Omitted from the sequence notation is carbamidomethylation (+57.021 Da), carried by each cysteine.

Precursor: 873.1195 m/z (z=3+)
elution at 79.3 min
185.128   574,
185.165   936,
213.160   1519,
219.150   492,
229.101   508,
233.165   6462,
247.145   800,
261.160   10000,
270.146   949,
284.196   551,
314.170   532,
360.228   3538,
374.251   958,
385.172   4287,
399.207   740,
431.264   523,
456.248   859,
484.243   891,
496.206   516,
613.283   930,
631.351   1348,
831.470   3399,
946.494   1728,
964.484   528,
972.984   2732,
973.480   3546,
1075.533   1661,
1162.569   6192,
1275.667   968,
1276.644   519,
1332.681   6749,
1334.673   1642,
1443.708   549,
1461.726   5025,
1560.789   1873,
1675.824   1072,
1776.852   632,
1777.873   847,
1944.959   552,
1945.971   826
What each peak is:
y3 374.251
y5 631.351
y7 831.470
y8 946.494
y9 1075.533
y10 1162.569
y11 1275.667
y12 1332.681
y13 1461.726
y14 1560.789
y15 1675.824
y16 1776.852
y18 1944.959
y18^2 972.984
b2 261.160
b3 360.228
y13-H2O 1443.708
y18-NH3^2 964.484
a2 233.165
LA internal 185.128
VL-CO internal 185.165
VL internal 213.160
FV-CO internal 219.150
FV internal 247.145
PAT internal 270.146
VLA internal 284.196
LAE internal 314.170
PATD internal 385.172
FVLA internal 431.264
PATDV internal 484.243
PATDVE internal 613.283
y18^2 iso1 973.480
y18 iso1 1945.971
First choice: IFVLAEPATDVEGLSEDSIQEAKR 99%
Modifications: none | Chemical formula: C114H185N29O41

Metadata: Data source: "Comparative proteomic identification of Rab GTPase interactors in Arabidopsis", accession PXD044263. Sample species: Arabidopsis thaliana. Digestion protease: trypsin. Source instrument: Q Exactive.